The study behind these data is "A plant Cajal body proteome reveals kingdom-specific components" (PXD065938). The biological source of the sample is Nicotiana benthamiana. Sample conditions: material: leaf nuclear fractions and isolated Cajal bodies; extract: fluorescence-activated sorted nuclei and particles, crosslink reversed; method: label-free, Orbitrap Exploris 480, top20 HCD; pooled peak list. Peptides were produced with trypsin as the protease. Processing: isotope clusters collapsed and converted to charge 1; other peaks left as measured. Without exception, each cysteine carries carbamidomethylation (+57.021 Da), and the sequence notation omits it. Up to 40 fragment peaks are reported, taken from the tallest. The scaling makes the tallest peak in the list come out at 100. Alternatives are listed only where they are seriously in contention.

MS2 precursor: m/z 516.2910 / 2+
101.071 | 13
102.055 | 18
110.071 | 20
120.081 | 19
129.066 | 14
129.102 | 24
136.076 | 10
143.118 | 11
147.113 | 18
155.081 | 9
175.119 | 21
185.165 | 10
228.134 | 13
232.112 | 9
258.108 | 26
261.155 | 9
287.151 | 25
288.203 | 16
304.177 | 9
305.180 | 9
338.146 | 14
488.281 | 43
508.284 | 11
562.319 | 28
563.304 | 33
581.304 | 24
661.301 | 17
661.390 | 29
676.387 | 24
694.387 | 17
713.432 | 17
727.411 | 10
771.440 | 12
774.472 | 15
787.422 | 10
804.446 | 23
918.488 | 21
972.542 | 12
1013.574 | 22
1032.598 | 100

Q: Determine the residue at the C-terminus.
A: K, lysine.

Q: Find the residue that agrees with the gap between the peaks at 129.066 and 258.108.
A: The observed gap, 129.042, agrees with the residue mass of glutamate (E), 129.043.

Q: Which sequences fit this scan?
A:
#1 AGELVSTLNK | high

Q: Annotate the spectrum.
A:
* 101.071 = a2
* 102.055 = imm E
* 129.066 = b2
* 129.102 = y1-H2O
* 147.113 = y1
* 258.108 = b3
* 261.155 = y2
* 562.319 = y5
* 661.390 = y6
* 774.472 = y7

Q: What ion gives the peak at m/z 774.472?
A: For m/z 774.472, the assignment is y7: the last 7 residues (LVSTLNK), charge 1+.

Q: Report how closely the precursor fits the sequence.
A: The error is +1.5 ppm relative to the theoretical m/z of 516.2902.

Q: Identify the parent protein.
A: F-box-like/WD repeat-containing protein TBL1XR1 (LOC104211096, A0A1U7V082, Nicotiana sylvestris), residues 309 to 318 (other genes whose proteins hold it: 1).

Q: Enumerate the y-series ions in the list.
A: y1, y2, y5, y6 and y7.